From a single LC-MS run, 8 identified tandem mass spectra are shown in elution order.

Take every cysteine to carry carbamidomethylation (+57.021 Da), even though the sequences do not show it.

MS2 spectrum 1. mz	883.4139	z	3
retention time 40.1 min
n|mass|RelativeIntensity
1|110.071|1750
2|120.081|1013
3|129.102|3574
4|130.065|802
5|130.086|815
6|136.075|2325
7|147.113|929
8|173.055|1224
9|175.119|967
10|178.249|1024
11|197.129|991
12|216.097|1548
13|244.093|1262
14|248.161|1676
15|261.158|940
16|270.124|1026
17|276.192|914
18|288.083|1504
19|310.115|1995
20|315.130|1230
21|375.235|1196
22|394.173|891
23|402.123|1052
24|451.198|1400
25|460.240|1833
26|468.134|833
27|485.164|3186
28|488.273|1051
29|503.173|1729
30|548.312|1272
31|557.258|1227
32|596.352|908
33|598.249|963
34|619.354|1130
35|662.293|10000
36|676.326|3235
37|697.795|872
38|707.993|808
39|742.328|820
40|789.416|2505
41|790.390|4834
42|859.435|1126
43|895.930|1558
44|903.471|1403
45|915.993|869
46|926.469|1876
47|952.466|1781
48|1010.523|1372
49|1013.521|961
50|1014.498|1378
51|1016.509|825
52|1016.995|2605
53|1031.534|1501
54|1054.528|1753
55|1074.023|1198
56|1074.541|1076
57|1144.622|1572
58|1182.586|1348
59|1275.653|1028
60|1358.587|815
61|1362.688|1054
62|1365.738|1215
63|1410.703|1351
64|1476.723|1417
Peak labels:
147.113 → y1
451.198 → y4
662.293 → y6
790.390 → y7
903.471 → y8
1031.534 → y9
1144.622 → y10
1275.653 → y11
1362.688 → y12
1476.723 → y13
895.930 → y16²⁺
952.466 → y17²⁺
1016.995 → y18²⁺
173.055 → b2
288.083 → b3
402.123 → b4
503.173 → b5
129.102 → y1-H2O
130.086 → y1-NH3
1013.521 → y9-H2O
1014.498 → y9-NH3
485.164 → b5-H2O
598.249 → b6-H2O
216.097 → internal NT
244.093 → internal NE
315.130 → internal NEA
Best match: DGDNTIELNEANSMIQIKPNSGCK
Reliability: very high
Modifications: only the fixed ones

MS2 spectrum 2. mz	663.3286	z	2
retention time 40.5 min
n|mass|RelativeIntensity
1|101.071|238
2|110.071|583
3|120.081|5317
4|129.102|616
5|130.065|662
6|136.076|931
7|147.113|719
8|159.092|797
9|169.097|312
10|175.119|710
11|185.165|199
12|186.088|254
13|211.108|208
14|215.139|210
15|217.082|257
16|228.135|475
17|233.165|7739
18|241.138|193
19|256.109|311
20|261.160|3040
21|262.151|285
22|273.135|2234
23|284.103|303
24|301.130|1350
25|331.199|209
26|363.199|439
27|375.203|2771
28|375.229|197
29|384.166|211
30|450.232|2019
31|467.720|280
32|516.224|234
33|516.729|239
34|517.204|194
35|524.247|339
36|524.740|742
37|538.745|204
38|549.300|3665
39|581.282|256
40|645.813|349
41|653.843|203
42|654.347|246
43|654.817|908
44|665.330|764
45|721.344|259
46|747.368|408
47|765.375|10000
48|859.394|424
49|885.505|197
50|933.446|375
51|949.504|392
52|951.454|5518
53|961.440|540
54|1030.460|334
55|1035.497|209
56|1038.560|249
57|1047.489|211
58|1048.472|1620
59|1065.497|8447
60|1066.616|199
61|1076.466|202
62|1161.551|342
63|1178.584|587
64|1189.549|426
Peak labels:
175.119 → y1
262.151 → y2
363.199 → y3
450.232 → y4
549.300 → y5
765.375 → y7
951.454 → y8
1065.497 → y9
1178.584 → y10
261.160 → b2
375.203 → b3
747.368 → y7-H2O
933.446 → y8-H2O
467.720 → y8-NH3²⁺
1048.472 → y9-NH3
524.247 → y9-H2O²⁺
524.740 → y9-NH3²⁺
1161.551 → y10-NH3
581.282 → y10-NH3²⁺
859.394 → b7-NH3
1047.489 → b9-NH3
233.165 → a2
654.817 → prec-NH3²⁺
217.082 → internal TD
228.135 → internal LN
273.135 → internal NW-CO
301.130 → internal NW
517.204 → internal NWTD
120.081 → imm(F)
159.092 → imm(W)
Best match: FLNWTDVSTSR
Reliability: very high
Modifications: none

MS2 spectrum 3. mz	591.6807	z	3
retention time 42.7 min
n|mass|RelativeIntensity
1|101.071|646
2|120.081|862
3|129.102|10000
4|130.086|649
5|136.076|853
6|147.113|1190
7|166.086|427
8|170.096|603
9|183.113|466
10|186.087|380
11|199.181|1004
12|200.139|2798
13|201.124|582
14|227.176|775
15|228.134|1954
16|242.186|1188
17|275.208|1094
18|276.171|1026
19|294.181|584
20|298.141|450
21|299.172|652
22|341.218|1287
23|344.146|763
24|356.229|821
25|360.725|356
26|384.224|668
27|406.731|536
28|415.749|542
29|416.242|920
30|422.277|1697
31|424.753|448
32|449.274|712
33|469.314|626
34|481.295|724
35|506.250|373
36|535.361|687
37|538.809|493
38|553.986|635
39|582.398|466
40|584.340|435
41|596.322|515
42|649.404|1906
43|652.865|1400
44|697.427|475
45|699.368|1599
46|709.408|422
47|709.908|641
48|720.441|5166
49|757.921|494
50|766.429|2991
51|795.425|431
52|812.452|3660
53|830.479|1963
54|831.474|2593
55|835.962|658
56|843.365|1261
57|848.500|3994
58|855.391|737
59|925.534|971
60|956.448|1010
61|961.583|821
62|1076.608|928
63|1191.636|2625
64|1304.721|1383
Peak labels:
147.113 → y1
275.208 → y2
422.277 → y3
535.361 → y4
649.404 → y5
720.441 → y6
360.725 → y6²⁺
848.500 → y7
424.753 → y7²⁺
961.583 → y8
481.295 → y8²⁺
1076.608 → y9
538.809 → y9²⁺
1191.636 → y10
596.322 → y10²⁺
1304.721 → y11
652.865 → y11²⁺
709.408 → y12²⁺
766.429 → y13²⁺
830.479 → y14²⁺
553.986 → y14³⁺
242.186 → b2
356.229 → b3
469.314 → b4
582.398 → b5
697.427 → b6
812.452 → b7
406.731 → b7²⁺
925.534 → b8
129.102 → y1-H2O
130.086 → y1-NH3
831.474 → y7-NH3
416.242 → y7-NH3²⁺
757.921 → y13-NH3²⁺
795.425 → b7-NH3
186.087 → internal AN
199.181 → internal LL-CO
200.139 → internal NL-CO
227.176 → internal LL
228.134 → internal NL
276.171 → internal FK
299.172 → internal ANI
341.218 → internal NLL
344.146 → internal LDD
101.071 → imm(Q)
120.081 → imm(F)
709.908 → y12²⁺ iso1
Best match: IKNLLDDIQANIFKK
Reliability: very high
Modifications: none

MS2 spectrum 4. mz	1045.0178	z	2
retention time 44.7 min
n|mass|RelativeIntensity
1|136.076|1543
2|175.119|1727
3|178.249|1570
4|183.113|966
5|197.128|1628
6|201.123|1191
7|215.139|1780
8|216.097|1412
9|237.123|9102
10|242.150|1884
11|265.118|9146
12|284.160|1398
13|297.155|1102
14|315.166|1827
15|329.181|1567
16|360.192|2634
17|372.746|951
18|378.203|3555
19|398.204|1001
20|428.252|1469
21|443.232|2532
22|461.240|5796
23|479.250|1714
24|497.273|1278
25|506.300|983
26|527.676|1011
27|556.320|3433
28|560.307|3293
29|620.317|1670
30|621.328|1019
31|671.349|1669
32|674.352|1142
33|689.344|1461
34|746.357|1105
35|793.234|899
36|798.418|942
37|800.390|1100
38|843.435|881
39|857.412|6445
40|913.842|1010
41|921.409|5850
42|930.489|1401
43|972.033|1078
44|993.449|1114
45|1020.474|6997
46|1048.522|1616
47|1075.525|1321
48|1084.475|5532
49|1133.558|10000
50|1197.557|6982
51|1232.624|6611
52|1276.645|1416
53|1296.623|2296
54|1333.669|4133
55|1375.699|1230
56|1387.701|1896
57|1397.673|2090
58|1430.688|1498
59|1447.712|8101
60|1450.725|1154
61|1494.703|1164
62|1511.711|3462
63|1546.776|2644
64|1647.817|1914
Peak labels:
175.119 → y1
620.317 → y5
921.409 → y8
1084.475 → y9
1197.557 → y10
1296.623 → y11
1397.673 → y12
1511.711 → y13
265.118 → b2
378.203 → b3
479.250 → b4
556.320 → y5-CH4SO
671.349 → y6-CH4SO
800.390 → y7-CH4SO
857.412 → y8-CH4SO
1020.474 → y9-CH4SO
1133.558 → y10-CH4SO
1232.624 → y11-CH4SO
1333.669 → y12-CH4SO
1447.712 → y13-CH4SO
1546.776 → y14-CH4SO
360.192 → b3-H2O
461.240 → b4-H2O
560.307 → b5-H2O
674.352 → b6-H2O
237.123 → a2
183.113 → internal TV-H2O
197.128 → internal LT-H2O
201.123 → internal TV
215.139 → internal LT
216.097 → internal NT
297.155 → internal TVN-H2O
315.166 → internal TVN
428.252 → internal LTVN
136.076 → imm(Y)
Best match: TYLTVNTVIYGEDINAM[+15.9949]R
Reliability: very high
Modifications: oxidation on M17

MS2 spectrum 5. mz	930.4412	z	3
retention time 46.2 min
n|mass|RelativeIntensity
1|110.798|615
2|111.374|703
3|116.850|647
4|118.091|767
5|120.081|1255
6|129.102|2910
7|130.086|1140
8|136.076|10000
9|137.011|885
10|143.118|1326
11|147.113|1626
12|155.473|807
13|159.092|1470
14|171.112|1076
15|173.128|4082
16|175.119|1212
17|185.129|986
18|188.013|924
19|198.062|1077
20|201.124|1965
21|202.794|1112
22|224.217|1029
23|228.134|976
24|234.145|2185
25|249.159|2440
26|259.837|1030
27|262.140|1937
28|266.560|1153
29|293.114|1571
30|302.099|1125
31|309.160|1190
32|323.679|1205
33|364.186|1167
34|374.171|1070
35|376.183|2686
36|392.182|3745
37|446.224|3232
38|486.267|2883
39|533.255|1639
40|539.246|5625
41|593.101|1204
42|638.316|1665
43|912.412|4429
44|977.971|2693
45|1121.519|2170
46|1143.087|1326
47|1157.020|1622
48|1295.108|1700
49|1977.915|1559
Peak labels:
147.113 → y1
234.145 → y2
446.224 → y4
533.255 → y5
977.971 → y16²⁺
1157.020 → y20²⁺
1295.108 → y22²⁺
201.124 → b2
364.186 → b3
129.102 → y1-H2O
130.086 → y1-NH3
173.128 → a2
392.182 → internal YLD
120.081 → imm(F)
136.076 → imm(Y)
159.092 → imm(W)
Best match: TVYLDAGDPTDRYFTNIQWSPDSK
Reliability: high
Modifications: none

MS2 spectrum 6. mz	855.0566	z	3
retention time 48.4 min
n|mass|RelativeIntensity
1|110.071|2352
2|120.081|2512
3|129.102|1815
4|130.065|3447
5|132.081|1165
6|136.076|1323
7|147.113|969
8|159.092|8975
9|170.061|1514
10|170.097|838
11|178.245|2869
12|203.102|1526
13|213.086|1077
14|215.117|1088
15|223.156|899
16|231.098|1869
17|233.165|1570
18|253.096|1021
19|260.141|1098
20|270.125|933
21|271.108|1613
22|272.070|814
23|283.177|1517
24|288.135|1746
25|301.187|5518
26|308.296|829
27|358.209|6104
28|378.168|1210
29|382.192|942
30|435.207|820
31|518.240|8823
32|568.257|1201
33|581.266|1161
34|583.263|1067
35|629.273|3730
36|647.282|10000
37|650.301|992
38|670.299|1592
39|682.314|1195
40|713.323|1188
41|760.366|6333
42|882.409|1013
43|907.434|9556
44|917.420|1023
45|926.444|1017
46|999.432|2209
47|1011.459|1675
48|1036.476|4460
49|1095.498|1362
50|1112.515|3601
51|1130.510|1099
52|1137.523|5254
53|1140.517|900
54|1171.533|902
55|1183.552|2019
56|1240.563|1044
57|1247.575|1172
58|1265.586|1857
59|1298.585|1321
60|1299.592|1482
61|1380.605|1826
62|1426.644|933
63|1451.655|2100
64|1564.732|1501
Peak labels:
147.113 → y1
301.187 → y3
358.209 → y4
518.240 → y5
647.282 → y6
760.366 → y7
907.434 → y8
1036.476 → y9
1137.523 → y10
1265.586 → y12
1380.605 → y13
1451.655 → y14
1564.732 → y15
288.135 → b2
999.432 → b8
1112.515 → b9
1183.552 → b10
1298.585 → b11
1426.644 → b13
129.102 → y1-H2O
283.177 → y3-H2O
629.273 → y6-H2O
1247.575 → y12-H2O
270.125 → b2-H2O
713.323 → b6-H2O
1095.498 → b9-NH3
260.141 → a2
203.102 → internal TE-CO
213.086 → internal TE-H2O
231.098 → internal TE
378.168 → internal TEF
382.192 → internal HMI
110.071 → imm(H)
120.081 → imm(F)
159.092 → imm(W)
1299.592 → b11 iso1
Best match: WTESVQHMIADGATEFIECGPGK
Reliability: very high
Modifications: only the fixed ones

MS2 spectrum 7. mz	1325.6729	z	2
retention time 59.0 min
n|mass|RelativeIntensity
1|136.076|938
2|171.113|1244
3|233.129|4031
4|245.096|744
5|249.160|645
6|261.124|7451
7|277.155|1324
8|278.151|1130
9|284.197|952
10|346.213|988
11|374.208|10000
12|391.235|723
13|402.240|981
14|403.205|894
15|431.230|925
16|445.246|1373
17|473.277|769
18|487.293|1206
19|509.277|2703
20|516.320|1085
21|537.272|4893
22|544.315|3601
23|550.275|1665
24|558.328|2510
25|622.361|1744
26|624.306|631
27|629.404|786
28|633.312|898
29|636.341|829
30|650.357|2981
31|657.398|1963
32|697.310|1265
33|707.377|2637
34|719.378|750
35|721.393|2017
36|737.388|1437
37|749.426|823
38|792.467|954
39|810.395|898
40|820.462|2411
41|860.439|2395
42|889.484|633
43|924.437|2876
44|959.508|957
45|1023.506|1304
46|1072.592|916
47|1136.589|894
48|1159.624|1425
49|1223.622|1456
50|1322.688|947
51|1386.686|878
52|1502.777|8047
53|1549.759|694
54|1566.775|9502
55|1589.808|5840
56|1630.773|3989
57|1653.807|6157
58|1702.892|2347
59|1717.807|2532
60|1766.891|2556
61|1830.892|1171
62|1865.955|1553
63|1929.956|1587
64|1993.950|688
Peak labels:
403.205 → y3
550.275 → y4
697.310 → y5
810.395 → y6
924.437 → y7
1023.506 → y8
1136.589 → y9
1223.622 → y10
1386.686 → y11
1630.773 → y13
1717.807 → y14
1830.892 → y15
1993.950 → y16
171.113 → b2
284.197 → b3
544.315 → b5
657.398 → b6
820.462 → b7
633.312 → y5-CH4SO
860.439 → y7-CH4SO
959.508 → y8-CH4SO
1072.592 → y9-CH4SO
1159.624 → y10-CH4SO
1322.688 → y11-CH4SO
1566.775 → y13-CH4SO
1653.807 → y14-CH4SO
1766.891 → y15-CH4SO
1929.956 → y16-CH4SO
516.320 → a5
629.404 → a6
792.467 → a7
374.208 → internal LPY
445.246 → internal ALPY
487.293 → internal LPYL
537.272 → internal PYLY
650.357 → internal PYLYL
737.388 → internal PYLYLS
136.076 → imm(Y)
Best match: VALPYLYLSPM[+15.9949]YSLVNLM[+15.9949]FNNR
Reliability: very high
Modifications: oxidation on M11 and oxidation on M18

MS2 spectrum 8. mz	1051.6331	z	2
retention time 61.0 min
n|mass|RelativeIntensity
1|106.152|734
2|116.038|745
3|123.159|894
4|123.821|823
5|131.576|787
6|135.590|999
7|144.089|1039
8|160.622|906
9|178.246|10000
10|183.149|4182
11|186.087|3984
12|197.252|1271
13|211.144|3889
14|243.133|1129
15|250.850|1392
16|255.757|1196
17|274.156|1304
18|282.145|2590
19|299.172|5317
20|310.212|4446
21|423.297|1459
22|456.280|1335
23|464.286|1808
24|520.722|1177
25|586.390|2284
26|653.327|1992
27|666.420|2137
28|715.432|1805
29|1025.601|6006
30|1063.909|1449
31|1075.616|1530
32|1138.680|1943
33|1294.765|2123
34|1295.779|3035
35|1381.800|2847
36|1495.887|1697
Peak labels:
586.390 → y5
715.432 → y6
1025.601 → y9
1138.680 → y10
1294.765 → y12
1381.800 → y13
186.087 → b2
299.172 → b3
282.145 → b3-NH3
310.212 → internal PIV
423.297 → internal IPIV
653.327 → internal PNVENV
1295.779 → y12 iso1
Best match: QGIPIVLSGVLPNVENVLLK
Reliability: high
Modifications: none

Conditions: Species: Prevotella intermedia ATCC 25611 = DSM 20706. Experimental condition: strain: ATCC 25611. Digestion of the proteins employed trypsin. Instrument | Orbitrap Fusion Lumos.